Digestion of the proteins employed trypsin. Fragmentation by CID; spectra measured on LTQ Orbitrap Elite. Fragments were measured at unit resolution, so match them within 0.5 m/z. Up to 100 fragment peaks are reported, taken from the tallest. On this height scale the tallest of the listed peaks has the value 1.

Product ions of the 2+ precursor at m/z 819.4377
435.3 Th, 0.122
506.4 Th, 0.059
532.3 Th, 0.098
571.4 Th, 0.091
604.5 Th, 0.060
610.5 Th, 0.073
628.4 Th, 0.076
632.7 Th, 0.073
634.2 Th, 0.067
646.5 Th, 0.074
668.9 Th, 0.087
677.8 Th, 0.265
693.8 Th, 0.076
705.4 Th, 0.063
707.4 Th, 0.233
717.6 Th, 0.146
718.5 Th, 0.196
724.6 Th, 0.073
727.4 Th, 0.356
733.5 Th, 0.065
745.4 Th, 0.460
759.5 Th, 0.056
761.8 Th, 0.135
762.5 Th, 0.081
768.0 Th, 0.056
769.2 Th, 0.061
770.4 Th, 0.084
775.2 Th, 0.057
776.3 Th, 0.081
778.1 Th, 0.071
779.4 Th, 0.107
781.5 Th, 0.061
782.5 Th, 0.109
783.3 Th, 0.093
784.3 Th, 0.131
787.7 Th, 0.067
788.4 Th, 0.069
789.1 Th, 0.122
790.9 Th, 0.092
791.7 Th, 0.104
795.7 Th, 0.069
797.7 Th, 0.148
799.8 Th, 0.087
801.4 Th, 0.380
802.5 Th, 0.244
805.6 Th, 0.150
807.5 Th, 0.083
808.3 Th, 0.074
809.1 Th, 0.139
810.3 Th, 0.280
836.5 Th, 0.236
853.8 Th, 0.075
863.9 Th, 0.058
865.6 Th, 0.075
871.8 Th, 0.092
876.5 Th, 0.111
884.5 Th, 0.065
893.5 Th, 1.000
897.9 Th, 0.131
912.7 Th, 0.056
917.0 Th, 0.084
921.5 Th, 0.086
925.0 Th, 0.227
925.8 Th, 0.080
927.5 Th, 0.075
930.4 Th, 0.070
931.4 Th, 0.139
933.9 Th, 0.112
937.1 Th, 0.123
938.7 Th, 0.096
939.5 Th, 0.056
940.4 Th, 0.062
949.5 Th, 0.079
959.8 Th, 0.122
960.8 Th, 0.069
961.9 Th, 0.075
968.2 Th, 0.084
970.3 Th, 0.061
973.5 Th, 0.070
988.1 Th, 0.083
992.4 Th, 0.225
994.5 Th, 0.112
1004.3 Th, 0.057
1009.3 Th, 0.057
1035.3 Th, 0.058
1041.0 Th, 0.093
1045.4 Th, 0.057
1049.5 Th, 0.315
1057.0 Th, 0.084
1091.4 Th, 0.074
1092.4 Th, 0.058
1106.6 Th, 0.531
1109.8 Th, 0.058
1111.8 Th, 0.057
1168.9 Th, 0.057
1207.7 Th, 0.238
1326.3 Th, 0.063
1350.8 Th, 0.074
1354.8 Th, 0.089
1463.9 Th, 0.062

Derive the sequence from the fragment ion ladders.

At charge 2+, a precursor m/z of 819.4377 gives a neutral mass of 1636.861 Da.

We read the y series from the C-terminus, starting from water plus a proton (19.018):
y? 435.3: +416.3 = a gap that this step does not resolve
y? 506.4: +71.1 = A
y? 707.4: +201.0 = tentatively N + S, order unknown
y? 836.5: +129.1 = E
y? 893.5: +57.0 = G
y? 992.4: +98.9 = V
y? 1049.5: +57.1 = G
y? 1106.6: +57.1 = G
y? 1207.7: +101.1 = T
y? 1354.8: +147.1 = F
How far from the last y ion to MH+? 283.1 = tentatively P + W, order unknown

b series (read from the N-terminus; start 1.007, a proton):
b? 532.3: +531.3 = a gap that this step does not resolve
b? 646.5: +114.2 = maybe N, or G + G
b? 745.4: +98.9 = V
b? 931.4: +186.0 = tentatively W, or A + D, or E + G, or S + V, order unknown
b? 1045.4: +114.0 = N
b? 1350.8: +305.4 = a gap that this step does not resolve
b? 1463.9: +113.1 = L/I
Difference between MH+ less water and the last b ion: 156.0 = R

Across the two ladders, b 1045.4 to the complement of y 506.4: 87.1 = S
Across the two ladders, b 1350.8 to the complement of y 435.3: 147.2 = F

Result: [283.1]FTGGVGENSAFLR, incomplete where a mass is shown. Mass does not tell L from I, so L stands for either.

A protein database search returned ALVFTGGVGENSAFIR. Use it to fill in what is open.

283.1: ALV, 283.190 by calculation
Total: 1636.857 Da calculated, 1636.861 Da from the precursor.

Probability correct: 0.99
Marked peaks:
y8: 893.5
y11: 1106.6
b8: 745.4
y14++ or b8-H2O: 727.4
y10: 1049.5
precursor-H2O++: 810.3
y13++: 677.8
y12: 1207.7
y7: 836.5
y6: 707.4
y9: 992.4
b10: 931.4
b9-H2O or y15++: 784.3
y3: 435.3
b5: 532.3
b6-H2O: 571.4
y13: 1354.8
b7-H2O: 628.4
b7: 646.5
b14: 1350.8
b15: 1463.9
y4: 506.4
b11: 1045.4